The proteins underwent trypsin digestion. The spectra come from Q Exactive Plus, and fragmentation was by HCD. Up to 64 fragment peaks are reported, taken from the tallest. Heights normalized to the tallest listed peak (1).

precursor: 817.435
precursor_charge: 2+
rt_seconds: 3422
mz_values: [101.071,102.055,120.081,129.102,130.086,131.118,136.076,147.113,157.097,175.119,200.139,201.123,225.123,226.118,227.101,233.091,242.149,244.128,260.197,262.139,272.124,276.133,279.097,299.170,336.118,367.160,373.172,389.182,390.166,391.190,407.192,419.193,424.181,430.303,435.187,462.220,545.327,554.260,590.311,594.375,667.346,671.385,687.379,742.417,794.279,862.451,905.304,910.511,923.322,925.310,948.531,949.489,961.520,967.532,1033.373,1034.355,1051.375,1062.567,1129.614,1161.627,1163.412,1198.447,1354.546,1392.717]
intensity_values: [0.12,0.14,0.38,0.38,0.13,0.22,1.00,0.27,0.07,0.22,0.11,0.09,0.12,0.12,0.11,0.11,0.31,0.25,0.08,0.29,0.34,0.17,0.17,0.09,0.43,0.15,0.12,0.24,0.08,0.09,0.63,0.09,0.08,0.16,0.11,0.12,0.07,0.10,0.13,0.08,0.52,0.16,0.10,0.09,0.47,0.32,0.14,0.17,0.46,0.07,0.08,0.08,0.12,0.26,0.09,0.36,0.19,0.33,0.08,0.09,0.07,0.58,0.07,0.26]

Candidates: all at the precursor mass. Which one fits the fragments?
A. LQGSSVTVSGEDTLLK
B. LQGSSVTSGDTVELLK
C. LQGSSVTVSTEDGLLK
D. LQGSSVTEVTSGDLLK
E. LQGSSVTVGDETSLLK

The answer is C, LQGSSVTVSTEDGLLK.

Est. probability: 99%
Assignments: 147.113 y1; 260.197 y2; 430.303 y4; 545.327 y5; 862.451 y8; 961.520 y9; 1062.567 y10; 1161.627 y11; 1392.717 y14; 242.149 b2; 299.170 b3; 129.102 y1-H2O; 130.086 y1-NH3; 225.123 b2-NH3; 101.071 imm(Q); 102.055 imm(E)